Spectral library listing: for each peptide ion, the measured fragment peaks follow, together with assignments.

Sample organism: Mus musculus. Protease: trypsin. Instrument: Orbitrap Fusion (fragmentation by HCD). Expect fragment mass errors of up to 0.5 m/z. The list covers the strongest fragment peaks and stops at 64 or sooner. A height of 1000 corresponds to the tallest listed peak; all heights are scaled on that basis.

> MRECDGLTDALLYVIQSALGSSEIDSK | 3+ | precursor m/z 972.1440
133.1[258]
136.1[293] imm. Y
147.2[86] y1
177.1[113]
185.2[103]
234.2[277] y2
235.2[75]
242.2[120]
277.2[78]
349.2[363] y3
376.3[77]
462.3[153] y4
511.4[97] b9²⁺
538.0[113]
547.0[308] b10²⁺
589.4[122]
591.4[86] y5
594.4[79] b11-H2O²⁺
603.5[429] b11²⁺
650.9[95]
660.0[586] b12²⁺
661.0[104]
678.4[233] y6
684.7[101]
734.5[137]
741.5[512] b13²⁺
742.5[170]
765.4[355] y7
791.0[418] b14²⁺
792.0[130]
804.4[116] y8-H2O
805.4[121] b7
822.4[1000] y8
823.4[394] y8+i
824.4[130]
847.7[144] b15²⁺
935.5[571] y9
936.5[280] y9+i
955.6[113]
966.5[122] precursor-H2O³⁺
1006.6[402] y10
1007.6[201] y10+i
1092.5[232] b10
1093.5[674] y11
1094.5[346] y11+i
1095.6[118]
1204.6[206] y12-NH3
1205.5[417] b11
1206.5[199] b11+i
1207.5[97]
1221.6[273] y12
1222.6[152] y12+i
1318.6[389] b12
1319.6[256] b12+i
1320.6[116]
1334.7[281] y13
1335.7[198] y13+i
1433.7[122] y14
1481.6[186] b13
1482.6[138] b13+i
1580.7[188] b14
1581.7[142] b14+i
1582.8[88]
1693.8[92] b15
How sure: 0.99